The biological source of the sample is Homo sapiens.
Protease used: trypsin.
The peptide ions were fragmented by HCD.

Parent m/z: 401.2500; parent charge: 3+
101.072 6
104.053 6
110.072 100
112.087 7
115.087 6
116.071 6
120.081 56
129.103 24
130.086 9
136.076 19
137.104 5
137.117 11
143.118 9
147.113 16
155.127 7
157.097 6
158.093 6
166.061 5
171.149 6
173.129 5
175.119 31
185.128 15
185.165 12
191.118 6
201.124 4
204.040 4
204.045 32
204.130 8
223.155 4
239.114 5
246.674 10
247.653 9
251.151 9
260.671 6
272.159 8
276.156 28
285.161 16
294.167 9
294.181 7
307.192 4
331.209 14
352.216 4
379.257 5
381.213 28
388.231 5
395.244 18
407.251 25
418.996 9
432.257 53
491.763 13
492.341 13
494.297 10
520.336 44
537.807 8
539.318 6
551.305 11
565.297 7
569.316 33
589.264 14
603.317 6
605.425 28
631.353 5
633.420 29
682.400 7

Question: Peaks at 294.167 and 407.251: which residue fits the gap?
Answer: Delta = 113.084; match: leucine or isoleucine (L/I) (residue mass 113.084).

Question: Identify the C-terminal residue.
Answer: The residue is arginine (R).

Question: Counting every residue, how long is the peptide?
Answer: It has 10 residues.

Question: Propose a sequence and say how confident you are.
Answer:
1) RHLLIHTGVR, probability 90%

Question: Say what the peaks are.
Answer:
ion	m/z
immonium H	110.072
immonium R-NH3	112.087
int GV-CO	129.103
int GV	157.097
y1-NH3	158.093
y1	175.119
b3++	204.130
int HL-CO	223.155
int HT	239.114
int HL	251.151
b4++	260.671
b2-H2O	276.156
y5++	285.161
b2	294.167
y3	331.209
a3	379.257
parent-H2O+++	395.244
b3	407.251
y4	432.257
a4	492.341
b4	520.336
y5-H2O	551.305
y5	569.316
a5	605.425
b5	633.420
y6	682.400